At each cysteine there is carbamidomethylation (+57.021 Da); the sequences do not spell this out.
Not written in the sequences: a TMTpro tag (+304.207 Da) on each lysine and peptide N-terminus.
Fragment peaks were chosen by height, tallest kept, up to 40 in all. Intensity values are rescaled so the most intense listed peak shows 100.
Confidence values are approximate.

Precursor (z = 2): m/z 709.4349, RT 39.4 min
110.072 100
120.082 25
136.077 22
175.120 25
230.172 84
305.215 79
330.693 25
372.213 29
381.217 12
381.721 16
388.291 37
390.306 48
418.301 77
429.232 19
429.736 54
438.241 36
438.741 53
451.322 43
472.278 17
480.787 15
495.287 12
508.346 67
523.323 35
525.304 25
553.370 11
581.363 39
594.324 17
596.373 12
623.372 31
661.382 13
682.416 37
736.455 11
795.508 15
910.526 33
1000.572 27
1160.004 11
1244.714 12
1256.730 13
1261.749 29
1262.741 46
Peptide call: LYTLDGK, 99%
Mods: only the fixed ones
Formula: C53[13C]14H110N10[15N]4O18
Precursor mass error: +5.6 ppm
Backbone bonds with an ion: 6 of 6
Precursor neutral mass: 1416.855 Da
Interpreted peaks: 136.077 (immonium Y), 305.215 (whole tag), 390.306 (a1), 418.301 (b1), 451.322 (y1), 508.346 (y2), 553.370 (a2), 581.363 (b2), 623.372 (y3), 682.416 (b3), 736.455 (y4), 795.508 (b4), 910.526 (b5), 1000.572 (y6)

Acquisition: Sample species: Mus musculus. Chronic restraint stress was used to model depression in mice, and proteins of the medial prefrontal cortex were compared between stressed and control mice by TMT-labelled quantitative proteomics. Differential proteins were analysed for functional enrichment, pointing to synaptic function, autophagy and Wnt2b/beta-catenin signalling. The proteins had been digested by trypsin. MS/MS acquired on Orbitrap Fusion Lumos.